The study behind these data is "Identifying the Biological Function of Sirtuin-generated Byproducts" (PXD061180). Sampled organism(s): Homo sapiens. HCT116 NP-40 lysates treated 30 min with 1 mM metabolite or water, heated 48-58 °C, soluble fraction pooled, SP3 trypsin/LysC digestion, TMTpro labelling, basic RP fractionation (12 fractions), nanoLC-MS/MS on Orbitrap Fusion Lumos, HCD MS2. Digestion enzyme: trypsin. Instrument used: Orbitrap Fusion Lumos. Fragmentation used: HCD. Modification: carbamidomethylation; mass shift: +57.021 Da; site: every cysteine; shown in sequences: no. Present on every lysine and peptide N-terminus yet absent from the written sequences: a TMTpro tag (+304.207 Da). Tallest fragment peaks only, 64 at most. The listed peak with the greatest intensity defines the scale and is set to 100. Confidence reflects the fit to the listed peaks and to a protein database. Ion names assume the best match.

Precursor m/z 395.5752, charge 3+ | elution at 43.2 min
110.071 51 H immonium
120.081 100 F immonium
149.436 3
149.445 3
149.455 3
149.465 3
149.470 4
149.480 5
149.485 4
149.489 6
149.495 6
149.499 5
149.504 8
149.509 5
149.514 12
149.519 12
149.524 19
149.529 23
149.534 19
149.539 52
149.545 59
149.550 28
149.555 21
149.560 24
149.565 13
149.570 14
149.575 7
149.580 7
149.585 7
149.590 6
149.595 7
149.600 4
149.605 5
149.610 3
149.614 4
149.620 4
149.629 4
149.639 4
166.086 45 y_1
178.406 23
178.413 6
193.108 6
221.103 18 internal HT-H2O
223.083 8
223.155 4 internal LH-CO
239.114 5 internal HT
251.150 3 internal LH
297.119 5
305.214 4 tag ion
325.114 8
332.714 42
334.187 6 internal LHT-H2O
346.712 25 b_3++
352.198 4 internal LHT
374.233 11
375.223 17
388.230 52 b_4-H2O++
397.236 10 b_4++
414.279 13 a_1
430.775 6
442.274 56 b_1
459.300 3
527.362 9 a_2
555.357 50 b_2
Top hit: HLHTLIF
Probability: 90%
Modifications: only the fixed ones
Molecular formula: C51[13C]7H90N12[15N]2O12
Calculated mass: 1183.7038 Da
Precursor mass error: -0.0 ppm
Share of listed intensity explained: 45%
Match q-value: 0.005
Protein: 5'-nucleotidase domain-containing protein 3 (NT5DC3, Q86UY8)
Neutral mass: 1183.704 Da
Termini: one end was not made by the enzyme